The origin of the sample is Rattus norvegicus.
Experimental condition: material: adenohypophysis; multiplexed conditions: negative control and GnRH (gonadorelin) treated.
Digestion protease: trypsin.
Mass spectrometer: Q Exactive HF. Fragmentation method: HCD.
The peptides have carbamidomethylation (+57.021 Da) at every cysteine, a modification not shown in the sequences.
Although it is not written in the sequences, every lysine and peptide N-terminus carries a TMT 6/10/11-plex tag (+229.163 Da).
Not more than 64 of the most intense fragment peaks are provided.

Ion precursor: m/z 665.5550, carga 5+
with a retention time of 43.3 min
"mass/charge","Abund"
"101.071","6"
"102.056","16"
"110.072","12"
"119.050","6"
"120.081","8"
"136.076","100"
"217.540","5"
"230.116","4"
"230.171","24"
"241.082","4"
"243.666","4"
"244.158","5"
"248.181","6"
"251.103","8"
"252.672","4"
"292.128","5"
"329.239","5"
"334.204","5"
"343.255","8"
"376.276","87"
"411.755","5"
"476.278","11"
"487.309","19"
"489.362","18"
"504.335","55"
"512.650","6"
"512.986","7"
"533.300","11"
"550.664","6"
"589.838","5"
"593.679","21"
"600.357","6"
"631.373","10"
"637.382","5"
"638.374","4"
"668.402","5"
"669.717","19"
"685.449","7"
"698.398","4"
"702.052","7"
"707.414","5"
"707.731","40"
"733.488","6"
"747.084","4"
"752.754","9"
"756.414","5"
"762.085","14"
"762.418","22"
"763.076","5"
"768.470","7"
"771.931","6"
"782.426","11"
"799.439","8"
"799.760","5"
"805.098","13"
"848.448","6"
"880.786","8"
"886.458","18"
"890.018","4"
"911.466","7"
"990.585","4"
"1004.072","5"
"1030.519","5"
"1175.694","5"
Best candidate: LLTQHENIKNEIDNYEEDYQK
Posterior probability: 99%
Not ruled out: none
Formula: C138[13C]12H234N33[15N]3O48 | Monoisotopic mass: 3322.7290 Da | Error: +2.9 ppm | Intensity explained: 77% | Bond coverage: 18 of 20 | Protein match: Spectrin beta chain (Sptbn1, A6JQC5) | Protein's organism: Rattus norvegicus | Order not shown by the fragments: L2-Q4
Explained peaks:
mz,ion
376.276,y1+
504.335,y2+
252.672,y2++
334.204,y3++
782.426,y4+
911.466,y5+
343.255,b1+
685.449,b4+
411.755,b5++
476.278,b6++
533.300,b7++
589.838,b8++
768.470,b9++
512.650,b9+++
550.664,b10+++
890.018,b11++
593.679,b11+++
631.373,b12+++
1004.072,b13++
669.717,b13+++
707.731,b14+++
762.085,b15+++
805.098,b16+++
886.458,b18+++
487.309,y2-NH3+
244.158,y2-NH3++
230.116,int. TQ
292.128,int. YQ
101.071,Imm-Q
102.056,Imm-E
110.072,Imm-H
136.076,Imm-Y
230.171,intact tag
512.986,b9+++ isotope
762.418,b15+++ isotope